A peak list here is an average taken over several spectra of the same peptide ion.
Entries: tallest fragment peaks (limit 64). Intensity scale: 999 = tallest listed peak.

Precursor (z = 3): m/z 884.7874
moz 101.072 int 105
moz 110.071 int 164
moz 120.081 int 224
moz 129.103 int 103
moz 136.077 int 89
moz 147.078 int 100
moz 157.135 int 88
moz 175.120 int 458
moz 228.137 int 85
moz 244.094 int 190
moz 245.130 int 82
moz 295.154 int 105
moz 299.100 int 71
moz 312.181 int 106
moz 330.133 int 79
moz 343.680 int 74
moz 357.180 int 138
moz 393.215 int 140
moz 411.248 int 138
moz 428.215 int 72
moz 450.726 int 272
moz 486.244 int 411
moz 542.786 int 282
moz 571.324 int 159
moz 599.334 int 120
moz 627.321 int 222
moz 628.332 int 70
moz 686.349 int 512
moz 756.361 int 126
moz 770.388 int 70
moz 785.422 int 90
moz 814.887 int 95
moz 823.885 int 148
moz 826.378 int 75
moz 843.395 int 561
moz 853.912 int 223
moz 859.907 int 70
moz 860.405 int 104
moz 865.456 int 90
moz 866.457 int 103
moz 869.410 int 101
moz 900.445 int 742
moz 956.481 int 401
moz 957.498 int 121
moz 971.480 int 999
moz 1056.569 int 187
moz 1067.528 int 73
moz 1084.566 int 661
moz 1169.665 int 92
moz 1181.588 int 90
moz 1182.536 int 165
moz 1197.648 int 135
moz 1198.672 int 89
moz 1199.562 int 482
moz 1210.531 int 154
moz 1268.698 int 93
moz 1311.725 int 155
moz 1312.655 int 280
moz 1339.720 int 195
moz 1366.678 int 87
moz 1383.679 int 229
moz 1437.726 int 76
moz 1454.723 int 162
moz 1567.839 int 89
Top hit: REVSVDVDALLAAIN[Deamidated]EISESEVHR
Estimated probability: 99%
Backbone bonds with an ion: 17 of 23 | From protein: Uncharacterized protein YodD (yodD, P64519) | Position in protein: 13-36 | Species: Escherichia coli | Order not shown by the fragments: R1-V5, I14-N15, S20-E21
Peaks accounted for: 175.120 = y1 | 312.181 = y2 | 411.248 = y3 | 627.321 = y5 | 756.361 = y6 | 843.395 = y7 | 956.481 = y8 | 571.324 = b5 | 686.349 = b6 | 343.680 = b6(2+) | 785.422 = b7 | 393.215 = b7(2+) | 900.445 = b8 | 450.726 = b8(2+) | 971.480 = b9 | 486.244 = b9(2+) | 1084.566 = b10 | 542.786 = b10(2+) | 1197.648 = b11 | 599.334 = b11(2+) | 1268.698 = b12 | 1339.720 = b13 | 1567.839 = b15 | 295.154 = y2-NH3 | 826.378 = y7-NH3 | 1182.536 = y10-H2O | 1366.678 = y12-H2O | 1067.528 = b10-NH3 | 1056.569 = a10 | 1169.665 = a11 | 1311.725 = a13 | 330.133 = int(DVD) | 110.071 = immonium H | 628.332 = y5 M+1 | 957.498 = y8 M+1 | 1198.672 = b11 M+1

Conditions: This one is from Escherichia coli. Method used for fragmentation: HCD.